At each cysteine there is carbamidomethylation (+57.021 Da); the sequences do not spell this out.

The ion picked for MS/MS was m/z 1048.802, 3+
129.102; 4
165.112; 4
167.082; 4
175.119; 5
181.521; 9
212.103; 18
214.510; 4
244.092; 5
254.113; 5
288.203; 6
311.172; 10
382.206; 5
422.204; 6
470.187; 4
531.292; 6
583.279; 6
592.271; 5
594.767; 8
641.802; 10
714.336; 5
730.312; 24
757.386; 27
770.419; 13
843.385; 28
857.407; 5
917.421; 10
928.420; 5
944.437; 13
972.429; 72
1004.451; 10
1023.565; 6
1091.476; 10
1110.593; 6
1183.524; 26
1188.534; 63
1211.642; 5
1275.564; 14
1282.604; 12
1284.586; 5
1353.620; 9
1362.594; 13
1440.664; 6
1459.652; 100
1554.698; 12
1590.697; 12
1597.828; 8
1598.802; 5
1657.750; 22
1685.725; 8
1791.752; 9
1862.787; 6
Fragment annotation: 175.119 is y(1)+ +R | 288.203 is y(2)+ +L | 531.292 is y(4)+ +NE | 757.386 is y(6)+ +PE | 917.421 is y(7)+ +C | 1004.451 is y(8)+ +S | 1091.476 is y(9)+ +S | 1188.534 is y(10)+ +P | 594.767 is y(10)++ | 1275.564 is y(11)+ +S | 1362.594 is y(12)+ +S | 1459.652 is y(13)+ +P | 1590.697 is y(14)+ +M | 1791.752 is y(16)+ +SN | 1862.787 is y(17)+ +A | 730.312 is b(6)+ | 843.385 is b(7)+ +I | 422.204 is b(7)++ | 972.429 is b(8)+ +E | 1183.524 is b(10)+ +PN | 592.271 is b(10)++ | 1282.604 is b(11)+ +V | 641.802 is b(11)++ | 1353.620 is b(12)+ +A | 1440.664 is b(13)+ +S | 1554.698 is b(14)+ +N | 1685.725 is b(15)+ +M | 944.437 is a(8)+ | 1657.750 is a(15)+ | 212.103 is int PN | 244.092 is int EN | 311.172 is int PNV | 382.206 is int PNVA | 470.187 is int PENE
Proposed peptide: DAREEEIEPNVASNMPSSPSSCPENELR (99%)
Elemental formula: C126H202N38O52S2
Monoisotopic mass: 3143.3772 Da
Share of listed intensity explained: 86%
From protein: Phosphatidyl serine synthase (TGME49_261480, S8F7P5)
Location: 586-613
Organism: Toxoplasma gondii
Neutral mass: 3143.384 Da
Stretches of unproven order: D1-E6, P9-N10, P23-E24, N25-E26

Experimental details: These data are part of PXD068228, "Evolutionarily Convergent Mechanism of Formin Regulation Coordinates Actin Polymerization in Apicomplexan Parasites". Sample species: Toxoplasma gondii ME49. Conditions of this sample: strain: ME49; extract: in-gel tryptic digest. The protease used was trypsin. Instrument | Orbitrap Eclipse.